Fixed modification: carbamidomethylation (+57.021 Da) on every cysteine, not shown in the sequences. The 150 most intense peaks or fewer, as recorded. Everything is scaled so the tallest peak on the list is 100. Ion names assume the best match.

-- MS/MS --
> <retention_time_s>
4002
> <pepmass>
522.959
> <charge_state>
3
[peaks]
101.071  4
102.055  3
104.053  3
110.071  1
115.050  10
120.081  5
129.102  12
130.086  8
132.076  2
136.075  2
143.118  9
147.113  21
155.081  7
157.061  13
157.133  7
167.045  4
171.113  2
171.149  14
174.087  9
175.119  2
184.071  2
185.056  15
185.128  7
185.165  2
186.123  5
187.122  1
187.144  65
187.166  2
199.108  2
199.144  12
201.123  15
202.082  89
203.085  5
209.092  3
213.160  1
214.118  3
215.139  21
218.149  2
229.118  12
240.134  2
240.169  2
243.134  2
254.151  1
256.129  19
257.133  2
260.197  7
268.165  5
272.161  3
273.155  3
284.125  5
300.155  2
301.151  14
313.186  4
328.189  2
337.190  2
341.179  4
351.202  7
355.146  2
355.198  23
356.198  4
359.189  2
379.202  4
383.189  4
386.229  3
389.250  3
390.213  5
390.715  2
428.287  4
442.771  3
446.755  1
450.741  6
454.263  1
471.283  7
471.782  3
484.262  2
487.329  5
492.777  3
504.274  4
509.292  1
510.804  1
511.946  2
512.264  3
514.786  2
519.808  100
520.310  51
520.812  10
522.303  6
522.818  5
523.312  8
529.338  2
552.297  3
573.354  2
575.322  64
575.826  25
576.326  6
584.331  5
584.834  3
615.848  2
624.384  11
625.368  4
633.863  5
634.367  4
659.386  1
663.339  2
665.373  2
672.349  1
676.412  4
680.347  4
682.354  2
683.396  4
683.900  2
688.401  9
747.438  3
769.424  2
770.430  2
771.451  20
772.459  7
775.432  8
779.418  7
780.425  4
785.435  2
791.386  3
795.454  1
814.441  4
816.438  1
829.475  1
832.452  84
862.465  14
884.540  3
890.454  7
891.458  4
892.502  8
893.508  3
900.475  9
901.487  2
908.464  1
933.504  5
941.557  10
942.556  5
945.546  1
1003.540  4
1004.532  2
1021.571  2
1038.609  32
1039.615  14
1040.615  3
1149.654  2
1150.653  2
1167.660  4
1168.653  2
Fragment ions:
mz,ion
147.113,y1
260.197,y2
487.329,y4
624.384,y5
771.451,y6
386.229,y6 2+
884.540,y7
442.771,y7 2+
941.557,y8
471.283,y8 2+
1038.609,y9
519.808,y9 2+
1167.660,y10
584.331,y10 2+
633.863,y11 2+
683.396,y12 2+
202.082,b2
301.151,b3
129.102,y1-H2O
130.086,y1-NH3
1149.654,y10-H2O
575.322,y10-H2O 2+
184.071,b2-H2O
185.056,b2-NH3
284.125,b3-NH3
383.189,b4-NH3
174.087,a2
273.155,a3
143.118,GI-CO internal
155.081,PG internal
171.113,GI internal
171.149,VV-CO internal
185.165,VI-CO internal
186.123,NV-CO internal
199.144,VV internal
201.123,VE-CO internal
213.160,VI internal
214.118,NV internal
229.118,VE internal
268.165,PGI internal
313.186,NVV internal
328.189,VVE internal
512.264,FHQV internal
552.297,PGIFH internal
680.347,PGIFHQ internal
101.071,imm(Q)
102.055,imm(E)
110.071,imm(H)
120.081,imm(F)
203.085,b2 iso1
471.782,y8 2+ iso1
520.310,y9 2+ iso1
520.812,y9 2+ iso2
575.826,y10-H2O 2+ iso1
576.326,y10-H2O 2+ iso2
584.834,y10 2+ iso1
634.367,y11 2+ iso1
683.900,y12 2+ iso1
772.459,y6 iso1
942.556,y8 iso1
1039.615,y9 iso1
1040.615,y9 iso2
1150.653,y10-H2O iso1
1168.653,y10 iso1
Top hit: SNVVEPGIFHQVIK
How sure: confident, 99%
Mods: none
Calculated mass: 1565.8566 Da
Bond coverage: 11 of 13
Measured neutral mass: 1565.855 Da

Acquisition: Proteolysis was carried out with trypsin. Note that the data were acquired on Orbitrap Exploris 480 with HCD fragmentation.